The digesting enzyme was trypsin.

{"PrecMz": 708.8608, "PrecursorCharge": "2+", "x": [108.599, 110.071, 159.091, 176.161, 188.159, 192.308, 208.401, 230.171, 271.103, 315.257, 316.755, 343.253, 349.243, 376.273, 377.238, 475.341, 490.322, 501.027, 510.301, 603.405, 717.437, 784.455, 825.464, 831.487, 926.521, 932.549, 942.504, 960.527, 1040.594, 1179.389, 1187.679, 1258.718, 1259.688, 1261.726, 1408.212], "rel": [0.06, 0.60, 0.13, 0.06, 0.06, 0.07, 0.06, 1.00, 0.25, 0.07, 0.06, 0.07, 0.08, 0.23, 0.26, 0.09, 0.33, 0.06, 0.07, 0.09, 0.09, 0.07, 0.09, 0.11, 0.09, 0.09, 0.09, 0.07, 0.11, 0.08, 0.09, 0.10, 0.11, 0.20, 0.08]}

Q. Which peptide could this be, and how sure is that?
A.
1. (+229.16)-IFINNEWHD, 0.99

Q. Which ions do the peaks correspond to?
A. H immonium at 110.071 | W immonium at 159.091 | cleaved tag at 230.171 | y2 at 271.103 | a1 at 315.257 | b1 at 343.253 | b2 at 490.322 | b3 at 603.405 | b5 at 831.487 | b6 at 960.527

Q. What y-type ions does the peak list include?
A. y2.

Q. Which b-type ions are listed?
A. b1, b2, b3, b5 and b6.

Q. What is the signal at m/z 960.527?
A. The signal at m/z 960.527 is annotated b6: the first 6 residues (IFINNE), charge 1+.